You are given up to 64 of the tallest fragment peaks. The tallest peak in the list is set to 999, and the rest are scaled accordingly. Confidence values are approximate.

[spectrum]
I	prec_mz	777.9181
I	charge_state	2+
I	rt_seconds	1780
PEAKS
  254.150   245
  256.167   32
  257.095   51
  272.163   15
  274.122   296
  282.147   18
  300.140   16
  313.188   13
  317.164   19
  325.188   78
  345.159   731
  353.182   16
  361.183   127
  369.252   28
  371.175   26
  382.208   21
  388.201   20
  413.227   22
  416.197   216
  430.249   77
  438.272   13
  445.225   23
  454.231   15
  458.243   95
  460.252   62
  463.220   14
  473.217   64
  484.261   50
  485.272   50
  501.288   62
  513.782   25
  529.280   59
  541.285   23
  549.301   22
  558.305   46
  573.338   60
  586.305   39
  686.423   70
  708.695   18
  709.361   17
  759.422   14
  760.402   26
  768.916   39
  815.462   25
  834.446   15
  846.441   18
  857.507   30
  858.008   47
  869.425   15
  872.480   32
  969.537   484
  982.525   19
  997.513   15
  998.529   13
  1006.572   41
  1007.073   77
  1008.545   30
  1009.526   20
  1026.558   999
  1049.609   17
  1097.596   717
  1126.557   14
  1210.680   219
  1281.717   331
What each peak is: 361.183 = y3, 460.252 = y4, 573.338 = y5, 686.423 = y6, 815.462 = y7, 872.480 = y8, 969.537 = y9, 485.272 = y9++, 1026.558 = y10, 513.782 = y10++, 1097.596 = y11, 549.301 = y11++, 1210.680 = y12, 1281.717 = y13, 274.122 = b2, 345.159 = b3, 458.243 = b4, 529.280 = b5, 586.305 = b6, 869.425 = b9, 1008.545 = y10-H2O, 1009.526 = y10-NH3, 317.164 = a3, 430.249 = a4, 501.288 = a5, 558.305 = a6, 768.916 = parent-H2O++, 256.167 = ALA internal, 313.188 = ALAG internal, 416.197 = C[Carbamidomethyl]ALA internal
Peptide: LC[Carbamidomethyl]ALAGPGEILVGER
Confidence: almost certain
Mods: carbamidomethylation on C2
Chemical formula: C67H115N19O21S
Error: -1.2 ppm
Share of listed intensity explained: 81%
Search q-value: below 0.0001
Protein match: Response regulator/adenylate cyclase (MXAN_7396, Q1CVS0)
Position in protein: 450-464
Taxon: Myxococcus xanthus
Neutral mass: 1553.822 Da

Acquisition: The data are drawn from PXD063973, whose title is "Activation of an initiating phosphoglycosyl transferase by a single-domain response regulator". This one is from Myxococcus xanthus DK 1622. The digestion used trypsin. Instrument = Orbitrap Exploris 480; fragmentation = HCD.